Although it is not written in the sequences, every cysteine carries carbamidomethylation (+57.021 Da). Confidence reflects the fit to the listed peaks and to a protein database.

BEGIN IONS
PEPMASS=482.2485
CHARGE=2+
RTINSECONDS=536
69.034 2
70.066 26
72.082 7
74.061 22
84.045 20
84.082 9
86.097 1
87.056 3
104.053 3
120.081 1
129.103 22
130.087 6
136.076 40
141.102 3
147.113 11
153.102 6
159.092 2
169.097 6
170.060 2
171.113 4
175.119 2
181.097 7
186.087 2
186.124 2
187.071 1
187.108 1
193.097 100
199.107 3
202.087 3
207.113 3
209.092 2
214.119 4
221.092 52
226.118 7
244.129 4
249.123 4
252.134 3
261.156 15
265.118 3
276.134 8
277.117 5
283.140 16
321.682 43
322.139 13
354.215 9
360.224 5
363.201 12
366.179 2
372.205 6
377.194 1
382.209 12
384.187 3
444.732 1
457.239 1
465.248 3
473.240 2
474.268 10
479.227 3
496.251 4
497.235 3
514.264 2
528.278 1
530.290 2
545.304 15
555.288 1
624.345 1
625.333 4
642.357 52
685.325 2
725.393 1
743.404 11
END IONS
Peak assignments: y1 at 147.113, y2 at 261.156, y3 at 360.224, y4 at 474.268, y5 at 545.304, y6 at 642.357, y6++ at 321.682, y7 at 743.404, y7++ at 372.205, b2 at 221.092, b3 at 322.139, y1-H2O at 129.103, y1-NH3 at 130.087, y2-NH3 at 244.129, y4-NH3 at 457.239, y5-NH3 at 528.278, y6-NH3 at 625.333, y7-H2O at 725.393, y7-H2O++ at 363.201, y8-H2O++ at 444.732, b7-H2O at 685.325, a2 at 193.097, p-H2O++ at 473.240, internal PA-CO at 141.102, internal PA at 169.097, internal TP-CO at 171.113, internal TP-H2O at 181.097, internal AN at 186.087, internal NV-CO at 186.124, internal TP at 199.107, internal NV at 214.119, internal YT at 265.118, internal PAN at 283.140, internal PANV at 382.209, internal TPAN at 384.187, internal PANVN at 496.251, Imm-P at 70.066, Imm-V at 72.082, Imm-T at 74.061, Imm-K-NH3 at 84.082, Imm-N at 87.056, Imm-Y at 136.076
Proposed peptides: {"GYTPANVNK": "high"}
Modified residues: none | Chemical formula: C42H66N12O14 | Calculated mass: 962.4821 Da | Precursor error: +0.3 ppm | Share of listed intensity explained: 84% | Bond coverage: 7 of 8 | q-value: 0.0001

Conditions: Material from Myxococcus xanthus DK 1622 was analysed. Peptides were generated by digestion with trypsin. Measured on Q Exactive.